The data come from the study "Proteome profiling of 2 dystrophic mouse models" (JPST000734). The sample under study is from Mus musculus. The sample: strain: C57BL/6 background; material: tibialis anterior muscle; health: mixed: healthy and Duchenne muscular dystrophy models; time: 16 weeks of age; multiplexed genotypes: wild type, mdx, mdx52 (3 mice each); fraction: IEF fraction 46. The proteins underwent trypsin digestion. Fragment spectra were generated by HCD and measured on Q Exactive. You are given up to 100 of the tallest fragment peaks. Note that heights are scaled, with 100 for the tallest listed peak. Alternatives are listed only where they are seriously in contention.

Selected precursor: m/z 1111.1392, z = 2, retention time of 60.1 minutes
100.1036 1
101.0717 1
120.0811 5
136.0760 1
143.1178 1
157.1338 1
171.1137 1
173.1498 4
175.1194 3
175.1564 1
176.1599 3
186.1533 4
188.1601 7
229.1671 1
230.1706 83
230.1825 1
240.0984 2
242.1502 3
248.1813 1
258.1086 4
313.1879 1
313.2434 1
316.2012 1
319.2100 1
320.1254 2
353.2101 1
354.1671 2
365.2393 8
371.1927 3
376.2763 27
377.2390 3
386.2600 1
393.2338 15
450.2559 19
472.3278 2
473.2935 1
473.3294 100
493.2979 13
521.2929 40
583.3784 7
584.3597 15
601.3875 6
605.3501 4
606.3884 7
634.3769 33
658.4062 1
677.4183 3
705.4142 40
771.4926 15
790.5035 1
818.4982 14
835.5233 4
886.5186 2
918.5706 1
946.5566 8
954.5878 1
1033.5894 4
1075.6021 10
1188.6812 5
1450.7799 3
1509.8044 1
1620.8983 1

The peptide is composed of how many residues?
Peptide length = 16 residues.

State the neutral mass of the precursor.
2220.264 Da = 2 × (m/z − 1.00728).

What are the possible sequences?
(+229.16)-YGALALQEIFDGIQPK(+229.16) (prob. 0.99)

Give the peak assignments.
y2+	473.3294
whole tag	230.1706
b3+	521.2929
b5+	705.4142
b4+	634.3769
y1+	376.2763
b2+	450.2559
y5+	771.4926
b1+	393.2338
y3-NH3+	584.3597
b6+	818.4982
a3+	493.2979
b8+	1075.6021
b7+	946.5566
a1+	365.2393
y3-H2O+	583.3784
y3+	601.3875
b9+	1188.6812
imm(F)	120.0811
QE internal	258.1086
y7+	1033.5894
LQ internal	242.1502
b11+	1450.7799
LQE internal	371.1927
a5+	677.4183
FDG internal	320.1254
QE-H2O internal	240.0984
y6+	886.5186
imm(Q)	101.0717
a6+	790.5035
b13+	1620.8983
imm(Y)	136.0760
GI-CO internal	143.1178
GI internal	171.1137
ALQ internal	313.1879

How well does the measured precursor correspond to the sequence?
m/z (calc) = 1111.1353; error = +3.5 ppm.

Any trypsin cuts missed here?
No missed cleavages.